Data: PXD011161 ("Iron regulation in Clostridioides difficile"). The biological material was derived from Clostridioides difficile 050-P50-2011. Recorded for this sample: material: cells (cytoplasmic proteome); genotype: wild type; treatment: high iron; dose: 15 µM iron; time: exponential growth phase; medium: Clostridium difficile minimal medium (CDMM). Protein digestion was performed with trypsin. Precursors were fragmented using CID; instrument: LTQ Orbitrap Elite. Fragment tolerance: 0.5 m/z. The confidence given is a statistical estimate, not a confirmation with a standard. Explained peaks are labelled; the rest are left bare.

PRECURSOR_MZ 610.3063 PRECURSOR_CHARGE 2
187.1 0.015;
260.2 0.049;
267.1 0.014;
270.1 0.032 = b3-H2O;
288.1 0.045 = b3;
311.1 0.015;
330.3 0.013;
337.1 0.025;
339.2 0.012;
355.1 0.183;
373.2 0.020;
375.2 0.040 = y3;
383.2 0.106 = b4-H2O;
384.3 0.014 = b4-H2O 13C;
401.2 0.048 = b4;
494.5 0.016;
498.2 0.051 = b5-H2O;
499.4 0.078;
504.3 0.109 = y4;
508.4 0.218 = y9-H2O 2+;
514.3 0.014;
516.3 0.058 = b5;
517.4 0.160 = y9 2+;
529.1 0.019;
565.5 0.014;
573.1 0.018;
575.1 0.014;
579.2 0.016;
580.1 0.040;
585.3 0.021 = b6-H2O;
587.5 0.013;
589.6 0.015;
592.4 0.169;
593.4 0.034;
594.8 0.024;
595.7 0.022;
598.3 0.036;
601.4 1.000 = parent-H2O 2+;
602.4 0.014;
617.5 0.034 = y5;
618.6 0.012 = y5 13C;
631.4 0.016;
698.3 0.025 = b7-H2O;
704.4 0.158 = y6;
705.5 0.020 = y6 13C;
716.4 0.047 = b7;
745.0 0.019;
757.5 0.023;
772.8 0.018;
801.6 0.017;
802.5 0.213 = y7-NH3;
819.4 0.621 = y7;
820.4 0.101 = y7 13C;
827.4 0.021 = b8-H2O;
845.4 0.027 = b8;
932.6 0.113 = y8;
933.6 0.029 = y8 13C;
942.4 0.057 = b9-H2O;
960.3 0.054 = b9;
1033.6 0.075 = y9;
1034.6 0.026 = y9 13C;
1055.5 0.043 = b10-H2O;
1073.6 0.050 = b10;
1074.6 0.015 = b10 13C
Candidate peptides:
#1 ADTIDSLEDIK (0.99)
Modified residues: none; Formula: C51H86N12O22; Explained intensity: 79%; Residues the ladder does not order: A1-D2